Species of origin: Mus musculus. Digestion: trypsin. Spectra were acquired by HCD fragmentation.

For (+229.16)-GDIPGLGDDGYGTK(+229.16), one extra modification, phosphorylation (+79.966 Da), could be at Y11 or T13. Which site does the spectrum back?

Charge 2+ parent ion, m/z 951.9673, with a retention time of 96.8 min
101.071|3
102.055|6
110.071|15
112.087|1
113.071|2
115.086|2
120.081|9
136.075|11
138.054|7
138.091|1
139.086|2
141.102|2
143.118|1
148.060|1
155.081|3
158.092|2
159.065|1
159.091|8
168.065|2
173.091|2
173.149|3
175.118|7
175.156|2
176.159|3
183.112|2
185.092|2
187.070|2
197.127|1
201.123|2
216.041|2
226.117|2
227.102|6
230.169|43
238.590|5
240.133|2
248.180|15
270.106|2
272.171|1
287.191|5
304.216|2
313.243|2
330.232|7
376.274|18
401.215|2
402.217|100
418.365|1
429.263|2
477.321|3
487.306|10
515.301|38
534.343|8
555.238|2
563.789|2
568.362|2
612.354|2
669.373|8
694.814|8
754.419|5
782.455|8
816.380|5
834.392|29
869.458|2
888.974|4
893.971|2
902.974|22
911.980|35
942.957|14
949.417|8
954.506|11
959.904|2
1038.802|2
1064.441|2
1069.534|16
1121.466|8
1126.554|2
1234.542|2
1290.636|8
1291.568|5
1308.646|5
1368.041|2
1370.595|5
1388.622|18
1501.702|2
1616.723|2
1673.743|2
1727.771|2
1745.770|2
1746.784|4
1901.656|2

y2 at 477.321 and y3 at 534.343: consistent with Y11, not with T13. Assigned site Y11: (+229.16)-GDIPGLGDDGY(+79.97)GTK(+229.16).

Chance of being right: 99%
What each peak is: 402.217 b2, 230.169 whole tag, 515.301 b3, 834.392 y5, 902.974 precursor-H3PO4 2+, 1388.622 y11, 376.274 y1, 1069.534 b9, 942.957 precursor-H2O 2+, 136.075 imm(Y), 954.506 b8, 487.306 a3, 1121.466 y8, 949.417 y6, 782.455 b6, 534.343 y3, 669.373 b5, 694.814 y11 2+, 816.380 y5-H2O, 287.191 b1, 1291.568 y10, 155.081 internal PG, 477.321 y2, 1064.441 y7, 555.238 internal PGLGDD, 1616.723 y13, 612.354 b4, 1501.702 y12, 1126.554 b10, 1234.542 y9, 216.041 imm(Y(ph))